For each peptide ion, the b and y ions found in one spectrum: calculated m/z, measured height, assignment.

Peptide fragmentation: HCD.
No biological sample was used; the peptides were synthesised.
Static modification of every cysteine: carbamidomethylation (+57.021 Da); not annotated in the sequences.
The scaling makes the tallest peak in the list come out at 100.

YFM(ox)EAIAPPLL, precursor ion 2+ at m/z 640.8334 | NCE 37
132.10:8 <y1>
245.19:10 <y2>
311.14:4 <b2>
342.24:34 <y3>
439.29:100 <y4>
458.17:11 <b3>
510.33:3 <y5>
587.22:9 <b4>
658.25:32 <b5>
771.34:22 <b6>
842.38:32 <b7>

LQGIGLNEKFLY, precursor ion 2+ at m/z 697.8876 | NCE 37
182.08:24 <y1>
242.15:85 <b2>
295.17:14 <y2>
299.17:100 <b3>
412.26:3 <b4>
442.23:1 <y3>
469.28:4 <b5>
570.33:19 <y4>
582.36:1 <b6>
699.37:4 <y5>
813.41:5 <y6>
825.45:4 <b8>
926.50:2 <y7>
983.52:6 <y8>
1096.60:1 <y9>
1100.61:6 <b10>
1153.63:5 <y10>

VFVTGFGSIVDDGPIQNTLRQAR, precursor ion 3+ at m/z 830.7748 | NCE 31
175.12:5 <y1>
246.16:1 <y2>
247.14:81 <b2>
346.21:11 <b3>
374.21:1 <y3>
447.26:7 <b4>
504.28:3 <b5>
598.85:2 <y10++>
627.36:100 <y11++>
651.35:2 <b6>
684.87:33 <y12++>
742.38:16 <y13++>
791.92:29 <y14++>
848.46:13 <y15++>
891.98:15 <y16++>
920.49:61 <y17++>
994.02:29 <y18++>
1022.53:60 <y19++>
1073.06:73 <y20++>
1122.58:37 <b11>
1122.59:37 <y21++>
1123.08:41 <b21++>
1196.12:2 <y22++>
1253.71:4 <y11>

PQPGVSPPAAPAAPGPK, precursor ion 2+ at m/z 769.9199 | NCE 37
147.11:8 <y1>
226.12:100 <b2>
244.17:19 <y2>
301.19:11 <y3>
323.17:27 <b3>
380.19:5 <b4>
398.24:90 <y4>
438.75:12 <y10++>
469.28:14 <y5>
479.26:11 <b5>
487.28:39 <y11++>
566.29:3 <b6>
637.37:64 <y7>
663.35:10 <b7>
708.40:15 <y8>
779.44:9 <y9>
876.49:32 <y10>
973.55:52 <y11>
1060.58:18 <y12>
1216.67:4 <y14>
1313.72:11 <y15>

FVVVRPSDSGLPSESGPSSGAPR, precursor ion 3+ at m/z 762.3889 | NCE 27
175.12:2 <y1>
247.14:9 <b2>
272.17:8 <y2>
336.18:9 <y7++>
343.21:2 <y3>
346.21:3 <b3>
364.69:2 <y8++>
400.23:6 <y4>
408.20:2 <y9++>
445.28:2 <b4>
472.73:1 <y10++>
487.26:5 <y5>
516.24:1 <y11++>
522.78:4 <b10++>
564.77:100 <y12++>
574.29:4 <y6>
579.32:5 <b11++>
601.38:6 <b5>
621.31:2 <y13++>
671.35:29 <y7>
728.37:31 <y8>
815.40:33 <y9>
842.89:2 <y18++>
900.49:5 <b8>
920.94:2 <y19++>
944.44:11 <y10>
970.48:5 <y20++>
987.53:1 <b9>
1020.01:9 <y21++>
1031.48:14 <y11>
1044.55:31 <b10>
1128.53:40 <y12>
1157.63:86 <b11>
1470.76:1 <b14>
1614.81:2 <b16>

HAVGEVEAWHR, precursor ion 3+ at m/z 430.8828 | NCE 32
156.59:5 <y2++>
175.12:51 <y1>
209.10:44 <b2>
247.62:4 <b5++>
249.63:12 <y3++>
285.15:15 <y4++>
308.17:20 <b3>
312.18:46 <y2>
349.67:8 <y5++>
365.19:20 <b4>
399.21:5 <y6++>
492.24:5 <y8++>
494.24:100 <b5>
498.26:58 <y3>
541.77:3 <y9++>
569.29:84 <y4>
593.30:53 <b6>
698.34:51 <y5>
722.35:22 <b7>
793.38:8 <b8>
797.41:11 <y6>
983.47:9 <y8>

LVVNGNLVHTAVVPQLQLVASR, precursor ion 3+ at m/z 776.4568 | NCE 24
213.16:29 <b2>
262.15:3 <y2>
312.23:5 <b3>
333.19:5 <y3>
393.75:1 <y7++>
426.27:1 <b4>
432.26:6 <y4>
506.30:100 <y9++>
524.30:2 <b10++>
545.34:7 <y5>
555.84:11 <y10++>
559.82:23 <b11++>
609.35:29 <b12++>
658.89:7 <b13++>
673.40:10 <y6>
759.94:4 <y14++>
786.48:11 <y7>
809.48:3 <y15++>
809.49:3 <b8>
827.99:2 <b16++>
914.54:4 <y8>
923.04:2 <y17++>
946.55:1 <b9>
948.56:1 <b18++>
951.55:6 <y18++>
1008.57:23 <y19++>
1011.59:79 <y9>
1047.59:1 <b10>
1058.11:57 <y20++>
1107.64:3 <y21++>
1110.66:9 <y10>
1118.63:6 <b11>
1209.73:3 <y11>
1217.70:17 <b12>
1280.77:2 <y12>
1316.77:34 <b13>
1381.82:1 <y13>
1518.88:1 <y14>

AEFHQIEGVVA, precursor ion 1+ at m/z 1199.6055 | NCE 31
201.09:4 <b2>
348.16:4 <b3>
485.21:47 <b4>
613.27:100 <b5>
726.36:33 <b6>
855.40:28 <b7>
912.42:29 <b8>
1011.49:26 <b9>
1110.56:11 <b10>

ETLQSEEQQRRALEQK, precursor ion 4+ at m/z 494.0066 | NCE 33
147.11:10 <y1>
231.10:4 <b2>
275.17:7 <y2>
372.72:1 <y6++>
386.22:2 <y9+++>
404.21:1 <y3>
429.24:6 <y10+++>
472.25:10 <y11+++>
486.24:1 <b12+++>
501.26:100 <y12+++>
517.30:1 <y4>
543.95:31 <y13+++>
578.83:3 <y9++>
581.64:17 <y14+++>
588.34:1 <y5>
609.64:1 <b15+++>
615.33:5 <y15+++>
643.35:5 <y10++>
707.87:7 <y11++>
728.86:1 <b12++>
751.39:36 <y12++>
785.40:1 <b13++>
815.42:12 <y13++>
871.96:1 <y14++>

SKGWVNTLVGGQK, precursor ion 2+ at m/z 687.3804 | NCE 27
147.11:7 <y1>
216.13:49 <b2>
273.16:8 <b3>
275.17:2 <y2>
332.19:5 <y3>
389.21:36 <y4>
459.24:16 <b4>
488.28:13 <y5>
558.30:17 <b5>
601.37:10 <y6>
643.86:15 <y12++>
672.35:4 <b6>
702.41:13 <y7>
773.39:2 <b7>
816.46:55 <y8>
886.48:8 <b8>
915.53:57 <y9>
985.55:16 <b9>
1042.57:2 <b10>
1099.59:2 <b11>
1101.61:17 <y10>
1158.63:100 <y11>
1227.65:6 <b12>